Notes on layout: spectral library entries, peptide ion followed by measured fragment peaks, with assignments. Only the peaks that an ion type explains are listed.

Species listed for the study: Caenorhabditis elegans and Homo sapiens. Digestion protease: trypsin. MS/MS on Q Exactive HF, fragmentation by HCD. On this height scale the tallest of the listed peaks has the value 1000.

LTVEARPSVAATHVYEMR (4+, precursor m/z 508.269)
BEGIN PEAKS
{158.093, 99} [y1-NH3]
{175.120, 398} [y1]
{187.144, 653} [a2]
{197.128, 137} [b2-H2O]
{215.140, 354} [b2]
{258.145, 89} [internal-SVA]
{289.133, 140} [y2-NH3]
{306.159, 720} [y2]
{417.698, 422} [y6²⁺]
{468.223, 119} [y7²⁺]
{529.937, 90} [y14³⁺]
{530.270, 132} [y14³⁺ iso1]
{572.953, 156} [y15³⁺]
{598.266, 1000} [y4]
{605.979, 138} [y16³⁺]
{606.311, 208} [y16³⁺ iso1]
{639.662, 136} [y17³⁺]
{697.335, 981} [y5]
{794.408, 91} [y14²⁺]
{834.401, 338} [y6]
{858.933, 264} [y15²⁺]
{935.448, 115} [y7]
{1006.470, 113} [y8]
END PEAKS
ID confidence: almost certain

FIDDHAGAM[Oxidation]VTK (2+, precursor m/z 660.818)
BEGIN PEAKS
{101.108, 69} [imm. K]
{110.072, 551} [imm. H]
{120.081, 803} [imm. F]
{129.103, 753} [y1-H2O]
{130.087, 338} [y1-NH3]
{147.113, 848} [y1]
{230.150, 127} [y2-H2O]
{233.165, 1000} [a2]
{248.161, 415} [y2]
{261.159, 185} [b2]
{347.230, 50} [y3]
{368.119, 105} [internal-DDH]
{376.188, 50} [b3]
{383.714, 89} [y8-CH4SO²⁺]
{415.713, 105} [y8²⁺]
{439.160, 110} [internal-DDHA]
{473.226, 70} [y9²⁺]
{498.742, 154} [y10-CH4SO²⁺]
{521.735, 58} [y10-H2O²⁺]
{530.737, 119} [y10²⁺]
{555.280, 98} [y11-CH4SO²⁺]
{558.324, 182} [y6-CH4SO]
{587.285, 99} [y11²⁺]
{600.282, 165} [a5]
{622.329, 158} [y6]
{628.275, 93} [b5]
{628.818, 312} [p-CH4SO²⁺]
{693.363, 216} [y7]
{699.309, 121} [b6]
{756.335, 61} [b7]
{766.422, 95} [y8-CH4SO]
{827.371, 123} [b8]
{830.419, 98} [y8]
{910.403, 92} [b9-CH4SO]
{945.454, 55} [y9]
{974.408, 134} [b9]
{996.472, 214} [y10-CH4SO]
{1060.480, 181} [y10]
END PEAKS
ID confidence: almost certain

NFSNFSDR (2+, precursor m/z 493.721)
BEGIN PEAKS
{87.056, 218} [a1]
{88.040, 425} [imm. D]
{112.087, 62} [imm. R-NH3]
{120.081, 953} [imm. F]
{158.093, 100} [y1-NH3]
{175.119, 578} [y1]
{234.124, 1000} [a2]
{245.092, 98} [b2-NH3]
{262.118, 206} [b2]
{290.146, 54} [y2]
{331.142, 92} [b3-H2O]
{349.150, 82} [b3]
{350.137, 87} [internal-FSD]
{377.179, 160} [y3]
{524.247, 195} [y4]
{621.267, 71} [y5-NH3]
{638.292, 256} [y5]
{725.322, 834} [y6]
{872.397, 68} [y7]
END PEAKS
ID confidence: almost certain

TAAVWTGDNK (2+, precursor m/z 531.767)
BEGIN PEAKS
{74.061, 121} [a1]
{84.081, 306} [imm. K-NH3]
{87.056, 115} [imm. N]
{88.040, 59} [imm. D]
{129.103, 664} [y1-H2O]
{130.087, 290} [y1-NH3]
{145.097, 783} [a2]
{147.113, 544} [y1]
{155.081, 49} [b2-H2O]
{159.091, 170} [imm. W]
{173.092, 1000} [b2]
{226.120, 151} [b3-H2O]
{244.129, 776} [b3]
{261.156, 309} [y2]
{315.203, 60} [a4]
{343.200, 56} [b4]
{352.159, 59} [y6-NH3²⁺]
{433.204, 180} [y4]
{534.254, 254} [y5]
{702.323, 51} [y6-H2O]
{720.332, 364} [y6]
{819.395, 121} [y7]
{890.434, 113} [y8]
END PEAKS
ID confidence: almost certain